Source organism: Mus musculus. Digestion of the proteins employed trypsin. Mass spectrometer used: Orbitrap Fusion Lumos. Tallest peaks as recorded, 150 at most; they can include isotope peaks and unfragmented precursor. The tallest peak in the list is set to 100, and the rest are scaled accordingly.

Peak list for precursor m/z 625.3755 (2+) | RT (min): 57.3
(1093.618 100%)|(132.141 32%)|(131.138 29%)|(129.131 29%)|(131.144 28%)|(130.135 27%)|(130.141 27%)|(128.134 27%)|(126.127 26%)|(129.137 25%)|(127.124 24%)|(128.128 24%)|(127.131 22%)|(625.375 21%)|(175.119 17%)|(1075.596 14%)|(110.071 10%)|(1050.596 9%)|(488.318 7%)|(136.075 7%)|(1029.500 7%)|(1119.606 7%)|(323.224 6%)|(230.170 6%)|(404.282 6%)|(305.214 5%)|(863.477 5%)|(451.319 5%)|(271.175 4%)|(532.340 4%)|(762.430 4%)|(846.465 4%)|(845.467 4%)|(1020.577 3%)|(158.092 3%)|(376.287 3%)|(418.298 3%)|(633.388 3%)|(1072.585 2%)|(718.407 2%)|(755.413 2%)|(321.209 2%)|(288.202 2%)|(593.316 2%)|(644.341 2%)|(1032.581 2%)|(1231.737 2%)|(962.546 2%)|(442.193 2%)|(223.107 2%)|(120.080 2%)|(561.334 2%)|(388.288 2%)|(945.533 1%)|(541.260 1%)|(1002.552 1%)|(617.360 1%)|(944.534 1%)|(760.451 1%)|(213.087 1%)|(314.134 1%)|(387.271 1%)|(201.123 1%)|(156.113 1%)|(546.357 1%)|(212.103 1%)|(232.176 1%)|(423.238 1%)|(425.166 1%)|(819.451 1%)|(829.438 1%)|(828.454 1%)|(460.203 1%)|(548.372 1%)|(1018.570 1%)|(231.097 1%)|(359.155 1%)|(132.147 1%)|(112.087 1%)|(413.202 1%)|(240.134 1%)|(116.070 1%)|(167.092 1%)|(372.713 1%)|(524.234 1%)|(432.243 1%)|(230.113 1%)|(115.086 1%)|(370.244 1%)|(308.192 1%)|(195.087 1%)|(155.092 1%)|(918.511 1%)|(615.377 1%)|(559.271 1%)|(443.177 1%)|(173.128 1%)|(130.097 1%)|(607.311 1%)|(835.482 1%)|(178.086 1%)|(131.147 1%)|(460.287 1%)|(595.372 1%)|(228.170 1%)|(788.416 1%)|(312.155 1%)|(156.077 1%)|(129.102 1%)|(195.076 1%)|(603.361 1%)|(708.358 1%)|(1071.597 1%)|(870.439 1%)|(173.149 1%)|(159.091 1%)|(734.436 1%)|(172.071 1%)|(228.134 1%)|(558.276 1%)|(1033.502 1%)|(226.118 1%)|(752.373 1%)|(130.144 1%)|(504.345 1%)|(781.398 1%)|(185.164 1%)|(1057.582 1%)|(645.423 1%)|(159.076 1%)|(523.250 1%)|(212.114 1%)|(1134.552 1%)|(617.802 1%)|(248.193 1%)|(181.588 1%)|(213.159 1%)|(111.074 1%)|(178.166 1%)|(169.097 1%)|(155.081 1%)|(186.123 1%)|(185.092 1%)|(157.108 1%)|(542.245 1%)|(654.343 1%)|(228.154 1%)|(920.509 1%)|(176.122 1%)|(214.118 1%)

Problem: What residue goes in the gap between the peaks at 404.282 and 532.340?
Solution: Between the peaks lies a gap of 128.058, matching glutamine (Q), for which the residue mass is 128.059.

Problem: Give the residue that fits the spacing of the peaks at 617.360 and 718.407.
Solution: Taking the difference yields 101.047, in agreement with threonine (T), residue mass 101.048.

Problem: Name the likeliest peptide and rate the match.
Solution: {"[+304.2071]-VQTETVLR": "near certain, 99%"}

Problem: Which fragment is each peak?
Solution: 175.119 (y1 +R), 288.202 (y2 +L), 387.271 (y3 +V), 488.318 (y4 +T), 617.360 (y5 +E), 718.407 (y6 +T), 846.465 (y7 +Q), 404.282 (b1 +[+304.2071]-V), 532.340 (b2 +Q), 633.388 (b3 +T), 762.430 (b4 +E), 863.477 (b5 +T), 962.546 (b6 +V), 157.108 (y1-H2O), 158.092 (y1-NH3), 271.175 (y2-NH3), 370.244 (y3-NH3), 828.454 (y7-H2O), 829.438 (y7-NH3), 615.377 (b3-H2O), 845.467 (b5-H2O), 944.534 (b6-H2O), 376.287 (a1), 504.345 (a2), 734.436 (a4), 835.482 (a5), 625.375 (precursor(2+)), 359.155 (QTE internal), 460.203 (QTET internal), 112.087 (imm(R-NH3)), 305.214 (whole tag), 126.127 (tag reporter), 127.124 (tag reporter), 127.131 (tag reporter), 128.128 (tag reporter), 128.134 (tag reporter), 129.131 (tag reporter), 129.137 (tag reporter), 130.135 (tag reporter), 130.141 (tag reporter), 130.144 (tag reporter), 131.138 (tag reporter), 131.144 (tag reporter), 131.147 (tag reporter), 132.141 (tag reporter), 132.147 (tag reporter), 176.122 (y1 M+1), 945.533 (b6-H2O M+1)

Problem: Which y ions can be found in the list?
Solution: y1, y2, y3, y4, y5, y6 and y7.

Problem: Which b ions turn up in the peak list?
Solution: b1, b2, b3, b4, b5 and b6.

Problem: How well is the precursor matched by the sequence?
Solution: Against the calculated m/z of 625.3754, the error is +0.2 ppm.